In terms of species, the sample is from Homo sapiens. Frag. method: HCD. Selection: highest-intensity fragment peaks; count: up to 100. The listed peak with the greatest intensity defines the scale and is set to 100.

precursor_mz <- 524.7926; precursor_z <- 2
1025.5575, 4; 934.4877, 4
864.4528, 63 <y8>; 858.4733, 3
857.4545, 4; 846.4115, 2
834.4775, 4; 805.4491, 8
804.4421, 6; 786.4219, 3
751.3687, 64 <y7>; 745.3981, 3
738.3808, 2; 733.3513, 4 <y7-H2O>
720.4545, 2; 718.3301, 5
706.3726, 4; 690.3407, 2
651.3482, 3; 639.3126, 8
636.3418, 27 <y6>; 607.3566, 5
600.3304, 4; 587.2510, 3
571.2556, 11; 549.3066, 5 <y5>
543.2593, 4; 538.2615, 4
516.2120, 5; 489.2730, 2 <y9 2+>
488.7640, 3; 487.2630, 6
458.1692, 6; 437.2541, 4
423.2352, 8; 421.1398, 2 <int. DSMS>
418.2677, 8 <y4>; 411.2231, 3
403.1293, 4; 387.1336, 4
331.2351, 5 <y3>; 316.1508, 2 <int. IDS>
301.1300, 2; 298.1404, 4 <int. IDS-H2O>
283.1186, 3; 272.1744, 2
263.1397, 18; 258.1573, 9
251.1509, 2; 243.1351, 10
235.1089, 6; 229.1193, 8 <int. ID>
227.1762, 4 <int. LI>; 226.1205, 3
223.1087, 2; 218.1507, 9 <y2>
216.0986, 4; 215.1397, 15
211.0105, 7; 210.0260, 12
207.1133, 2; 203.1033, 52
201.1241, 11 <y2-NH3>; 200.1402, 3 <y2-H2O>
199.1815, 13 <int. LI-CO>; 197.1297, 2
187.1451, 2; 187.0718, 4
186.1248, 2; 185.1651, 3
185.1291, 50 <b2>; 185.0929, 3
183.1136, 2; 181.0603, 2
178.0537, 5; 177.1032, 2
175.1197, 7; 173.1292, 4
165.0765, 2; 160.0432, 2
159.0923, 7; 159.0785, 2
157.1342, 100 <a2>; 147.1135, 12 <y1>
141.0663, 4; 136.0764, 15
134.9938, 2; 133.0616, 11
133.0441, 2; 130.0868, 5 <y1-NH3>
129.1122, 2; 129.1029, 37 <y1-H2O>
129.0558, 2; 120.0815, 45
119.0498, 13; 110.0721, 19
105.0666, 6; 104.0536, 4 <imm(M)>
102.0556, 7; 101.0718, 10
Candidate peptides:
  ALIDSMSLAK: 99%
Theoretical neutral mass: 1047.5634 Da
Precursor error: +6.9 ppm
From protein: X-ray repair cross-complementing protein 5 (XRCC5, P13010)
Residues: 456-465
Protein's organism: Homo sapiens
Observed mass: 1047.571 Da